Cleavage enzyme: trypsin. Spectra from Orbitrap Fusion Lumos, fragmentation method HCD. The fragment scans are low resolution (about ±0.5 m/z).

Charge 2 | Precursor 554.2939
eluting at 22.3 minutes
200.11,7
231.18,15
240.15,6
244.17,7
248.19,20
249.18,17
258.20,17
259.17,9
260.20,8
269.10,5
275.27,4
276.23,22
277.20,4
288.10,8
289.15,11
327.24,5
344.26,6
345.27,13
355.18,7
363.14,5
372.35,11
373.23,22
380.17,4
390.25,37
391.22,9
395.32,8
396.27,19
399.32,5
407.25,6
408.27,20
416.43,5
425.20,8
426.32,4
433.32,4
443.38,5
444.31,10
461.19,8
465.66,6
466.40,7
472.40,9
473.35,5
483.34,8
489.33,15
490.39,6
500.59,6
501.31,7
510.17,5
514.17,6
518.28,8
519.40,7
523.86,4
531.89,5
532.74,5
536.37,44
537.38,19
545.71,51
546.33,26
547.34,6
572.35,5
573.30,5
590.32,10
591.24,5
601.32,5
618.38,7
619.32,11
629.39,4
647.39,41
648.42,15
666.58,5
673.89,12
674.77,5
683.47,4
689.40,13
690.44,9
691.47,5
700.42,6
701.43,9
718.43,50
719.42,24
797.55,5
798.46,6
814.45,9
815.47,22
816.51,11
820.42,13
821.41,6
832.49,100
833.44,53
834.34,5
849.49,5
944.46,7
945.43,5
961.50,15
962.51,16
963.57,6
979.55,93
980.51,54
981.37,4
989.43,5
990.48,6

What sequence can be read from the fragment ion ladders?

A neutral mass of 1106.573 Da follows from the precursor at m/z 554.2939 with charge 2+.

y ladder, read from the C-terminal end, beginning with water plus a proton (19.018):
y 489.33: +470.31 = an unread stretch
y 590.32: +100.99 = T
y 647.39: +57.07 = G
y 718.43: +71.04 = A
y 832.49: +114.06 = N
y 979.55: +147.06 = F
Interval from the last y ion to the full peptide (MH+): 128.03 = K/Q

Here is the b series, read from the N-terminus and starting from a proton (1.007):
b 461.19: +460.18 = an unread stretch
b 518.28: +57.09 = G
b 619.32: +101.04 = T
b 961.50: +342.18 = a gap consistent with R + W
Taking water and the last b ion from MH+ leaves 128.07 = K/Q

Together the steps give (K/Q)FNAGT(342.18 Da)(K/Q), with each open stretch written as its mass.

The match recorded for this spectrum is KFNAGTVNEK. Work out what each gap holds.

VNE accounts for the 342.18 gap (calc. 342.154).
The whole peptide comes to 1106.572 Da, against 1106.573 measured.

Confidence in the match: near certain, 99%
Annotation: a2+ = 248.19, b2-H2O+ or y2-H2O+ = 258.20, y2+ or b2+ = 276.23, b3-H2O+ = 372.35, b3-NH3+ or y3-NH3+ = 373.23, y3+ or b3+ = 390.25, a4+ = 433.32, b4-H2O+ = 443.38, b4-NH3+ = 444.31, b4+ = 461.19, y4+ = 489.33, y4+ M+1 = 490.39, b5-NH3+ = 501.31, b5+ = 518.28, precursor-H2O++ = 545.71, y5-H2O+ = 572.35, y5+ = 590.32, b6-H2O+ = 601.32, b6+ = 619.32, y6-H2O+ = 629.39, y6+ = 647.39, y6+ M+1 = 648.42, b7-NH3+ or y7-NH3+ = 701.43, y7+ = 718.43, y7+ M+1 = 719.42, b8-H2O+ or y8-H2O+ = 814.45, b8-NH3+ or y8-NH3+ = 815.47, y8+ = 832.49, y8+ M+1 = 833.44, b9-NH3+ = 944.46, b9-NH3+ M+1 = 945.43, b9+ = 961.50, y9-NH3+ = 962.51, y9-NH3+ M+1 = 963.57, y9+ = 979.55, y9+ M+1 = 980.51